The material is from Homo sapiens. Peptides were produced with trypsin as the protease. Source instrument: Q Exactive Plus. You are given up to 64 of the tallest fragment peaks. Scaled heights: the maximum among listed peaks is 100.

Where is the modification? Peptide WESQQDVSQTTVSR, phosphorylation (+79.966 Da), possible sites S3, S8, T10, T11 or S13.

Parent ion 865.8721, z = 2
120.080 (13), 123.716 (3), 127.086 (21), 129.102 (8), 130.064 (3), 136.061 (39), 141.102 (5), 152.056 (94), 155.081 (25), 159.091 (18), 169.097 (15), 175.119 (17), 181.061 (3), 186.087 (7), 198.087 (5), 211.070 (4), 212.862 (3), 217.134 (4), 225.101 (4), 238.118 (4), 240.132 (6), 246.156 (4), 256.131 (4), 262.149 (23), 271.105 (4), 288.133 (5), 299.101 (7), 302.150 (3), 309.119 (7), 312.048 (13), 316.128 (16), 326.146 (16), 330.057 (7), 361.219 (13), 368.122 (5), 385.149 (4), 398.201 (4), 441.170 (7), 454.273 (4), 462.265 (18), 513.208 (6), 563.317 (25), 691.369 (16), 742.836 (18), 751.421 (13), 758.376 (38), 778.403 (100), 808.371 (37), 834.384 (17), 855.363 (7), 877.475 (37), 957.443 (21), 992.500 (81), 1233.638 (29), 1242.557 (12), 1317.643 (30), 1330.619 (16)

The peptide is WES[+79.9663]QQDVSQTTVSR; the site is S3. The ion evidence from y7 at 778.403, y8 at 877.475 and y9 at 992.500 matches a modified S3 and not a modification on S8. Fits S3, not T10: y7 at 778.403, y8 at 877.475 and y9 at 992.500. Modification at S3 explains y7 at 778.403, y8 at 877.475 and y9 at 992.500; modification at T11 does not.

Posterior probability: 0.99
Fragment annotation:
m/z 159.091: imm(W)
m/z 175.119: y1
m/z 262.149: y2
m/z 288.133: a2
m/z 316.128: b2
m/z 361.219: y3
m/z 385.149: b3-H3PO4
m/z 462.265: y4
m/z 513.208: b4-H3PO4
m/z 563.317: y5
m/z 691.369: y6
m/z 778.403: y7
m/z 855.363: b7-H3PO4
m/z 877.475: y8
m/z 992.500: y9
m/z 1317.643: y12-H3PO4